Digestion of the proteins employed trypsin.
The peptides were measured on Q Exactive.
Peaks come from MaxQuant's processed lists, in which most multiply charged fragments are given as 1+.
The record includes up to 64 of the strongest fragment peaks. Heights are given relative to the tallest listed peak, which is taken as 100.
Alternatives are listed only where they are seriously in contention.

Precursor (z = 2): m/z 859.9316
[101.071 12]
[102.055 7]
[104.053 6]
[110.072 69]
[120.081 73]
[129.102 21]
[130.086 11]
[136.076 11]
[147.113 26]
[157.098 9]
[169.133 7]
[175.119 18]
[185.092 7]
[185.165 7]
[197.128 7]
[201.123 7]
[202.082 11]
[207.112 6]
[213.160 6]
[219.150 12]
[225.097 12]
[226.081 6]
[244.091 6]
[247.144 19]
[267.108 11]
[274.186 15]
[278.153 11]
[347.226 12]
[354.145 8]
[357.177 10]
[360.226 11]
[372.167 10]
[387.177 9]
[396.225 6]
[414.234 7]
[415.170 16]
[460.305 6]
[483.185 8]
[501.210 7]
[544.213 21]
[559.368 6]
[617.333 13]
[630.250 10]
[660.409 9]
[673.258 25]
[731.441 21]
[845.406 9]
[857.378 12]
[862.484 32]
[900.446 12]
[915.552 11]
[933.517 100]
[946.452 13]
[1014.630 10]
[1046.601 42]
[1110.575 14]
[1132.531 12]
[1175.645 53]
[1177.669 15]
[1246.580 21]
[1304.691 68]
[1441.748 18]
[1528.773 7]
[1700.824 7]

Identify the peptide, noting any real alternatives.
(+43.01)-FSHEEIAMATVTALR, highly likely

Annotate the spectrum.
102.055 E immonium | 104.053 M immonium | 110.072 H immonium | 120.081 F immonium | 175.119 y_1 | 201.123 internal TV | 225.097 internal SH | 267.108 internal HE | 387.177 a_3 | 415.170 b_3 | 483.185 internal SHEE | 544.213 b_4 | 660.409 y_6 | 673.258 b_5 | 731.441 y_7 | 857.378 b_7 | 862.484 y_8 | 933.517 y_9 | 1046.601 y_10 | 1175.645 y_11 | 1304.691 y_12 | 1441.748 y_13 | 1528.773 y_14